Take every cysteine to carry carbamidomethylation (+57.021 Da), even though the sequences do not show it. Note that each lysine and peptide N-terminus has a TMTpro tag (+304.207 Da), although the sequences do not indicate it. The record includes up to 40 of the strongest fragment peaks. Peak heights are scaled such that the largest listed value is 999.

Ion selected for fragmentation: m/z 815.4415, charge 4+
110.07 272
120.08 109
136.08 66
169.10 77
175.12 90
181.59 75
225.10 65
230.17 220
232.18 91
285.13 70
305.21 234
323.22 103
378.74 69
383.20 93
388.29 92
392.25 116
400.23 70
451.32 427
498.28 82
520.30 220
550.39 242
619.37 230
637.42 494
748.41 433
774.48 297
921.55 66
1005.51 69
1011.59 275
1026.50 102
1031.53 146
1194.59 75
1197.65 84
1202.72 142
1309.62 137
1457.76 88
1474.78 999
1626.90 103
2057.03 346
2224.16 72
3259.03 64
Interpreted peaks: 451.32: y1 +K, 550.39: y2 +V, 637.42: y3 +S, 774.48: y4 +H, 921.55: y5 +F, 1202.72: y8 +PAL, 392.25: b1 +S, 520.30: b2 +Q, 619.37: b3 +V, 748.41: b4 +E, 1031.53: b7 +PAD, 1194.59: b8 +Y, 1626.90: b9 +K, 2057.03: b13, 378.74: y4-H2O^2+, 169.10: int(PA), 225.10: int(HS), 285.13: int(FH), 110.07: immonium H, 120.08: immonium F, 136.08: immonium Y, 305.21: cleaved tag
Ranked matches:
  SQVEPADYKADEDPALFHSVK 0.99
Calculated monoisotopic mass: 3257.7390 Da
Error: -0.6 ppm
Share of listed intensity explained: 61%
Measured neutral mass: 3257.737 Da
Order not shown by the fragments: P5-D7, A10-D13, P14-L16

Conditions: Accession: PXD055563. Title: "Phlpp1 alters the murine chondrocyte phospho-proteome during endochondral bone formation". In terms of species, the sample is from Mus musculus. Proteins were subjected to digestion with trypsin. Spectra were acquired on Orbitrap Fusion Lumos.